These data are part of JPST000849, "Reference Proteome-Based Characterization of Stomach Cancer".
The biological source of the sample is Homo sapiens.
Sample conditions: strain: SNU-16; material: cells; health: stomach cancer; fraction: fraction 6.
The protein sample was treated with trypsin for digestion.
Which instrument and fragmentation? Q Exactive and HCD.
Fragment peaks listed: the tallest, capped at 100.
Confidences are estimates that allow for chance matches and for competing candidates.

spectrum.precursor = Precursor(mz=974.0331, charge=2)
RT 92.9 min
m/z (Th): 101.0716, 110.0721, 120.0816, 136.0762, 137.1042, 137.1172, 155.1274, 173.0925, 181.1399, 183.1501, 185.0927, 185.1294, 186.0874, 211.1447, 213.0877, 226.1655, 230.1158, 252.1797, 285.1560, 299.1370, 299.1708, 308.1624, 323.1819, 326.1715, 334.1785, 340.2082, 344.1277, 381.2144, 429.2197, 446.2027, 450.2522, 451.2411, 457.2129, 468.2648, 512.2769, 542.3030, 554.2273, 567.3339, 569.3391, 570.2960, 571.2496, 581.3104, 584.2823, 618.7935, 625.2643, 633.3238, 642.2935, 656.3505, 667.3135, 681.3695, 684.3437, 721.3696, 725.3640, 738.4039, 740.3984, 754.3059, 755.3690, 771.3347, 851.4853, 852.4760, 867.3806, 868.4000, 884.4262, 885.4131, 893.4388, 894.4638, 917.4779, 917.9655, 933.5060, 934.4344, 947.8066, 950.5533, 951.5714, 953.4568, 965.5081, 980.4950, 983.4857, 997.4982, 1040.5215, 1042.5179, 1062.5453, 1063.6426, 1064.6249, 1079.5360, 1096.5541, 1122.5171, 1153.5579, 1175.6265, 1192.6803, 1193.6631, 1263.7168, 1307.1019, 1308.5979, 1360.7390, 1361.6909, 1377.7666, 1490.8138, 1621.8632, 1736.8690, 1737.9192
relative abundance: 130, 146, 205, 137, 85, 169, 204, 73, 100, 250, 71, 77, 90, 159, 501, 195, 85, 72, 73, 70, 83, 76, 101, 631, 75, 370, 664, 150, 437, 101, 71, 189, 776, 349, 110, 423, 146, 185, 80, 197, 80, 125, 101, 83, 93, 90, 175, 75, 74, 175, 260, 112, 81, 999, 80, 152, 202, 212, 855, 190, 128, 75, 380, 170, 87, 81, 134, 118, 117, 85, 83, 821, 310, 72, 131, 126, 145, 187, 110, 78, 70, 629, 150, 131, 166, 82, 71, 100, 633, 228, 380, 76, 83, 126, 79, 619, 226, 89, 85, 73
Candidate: LPDMLNAEIVLGNVQNAK(+8) (0.99)
Formula: C78[13C]6H143N21[15N]2O27S; Precursor error: +6.7 ppm; Bonds covered: 17 of 17; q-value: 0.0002; Observed mass: 1946.052 Da
Annotated peaks:
101.0716	Imm-Q
137.1172	y1-H2O
155.1274	y1
183.1501	a2
185.0927	internal-PD-CO
186.0874	internal-NA
211.1447	b2
213.0877	internal-PD
226.1655	y2
285.1560	internal-LGN
299.1708	internal-LNA
308.1624	b3-H2O
323.1819	y3-NH3
326.1715	b3
340.2082	y3
344.1277	internal-PDM
429.2197	a4
451.2411	y4-NH3
457.2129	b4
468.2648	y4
542.3030	a5
567.3339	y5
570.2960	b5
642.2935	internal-PDMLNA
667.3135	b6-NH3
681.3695	y6
684.3437	b6
721.3696	y7-NH3
738.4039	y7
755.3690	b7
851.4853	y8
867.3806	b8-NH3
884.4262	b8
917.4779	y17^2
933.5060	y9-NH3
950.5533	y9
965.5081	precursor-NH3^2
980.4950	b9-NH3
997.4982	b9
1063.6426	y10
1079.5360	b10-NH3
1096.5541	b10
1192.6803	y11
1263.7168	y12
1360.7390	y13-NH3
1377.7666	y13
1490.8138	y14
1621.8632	y15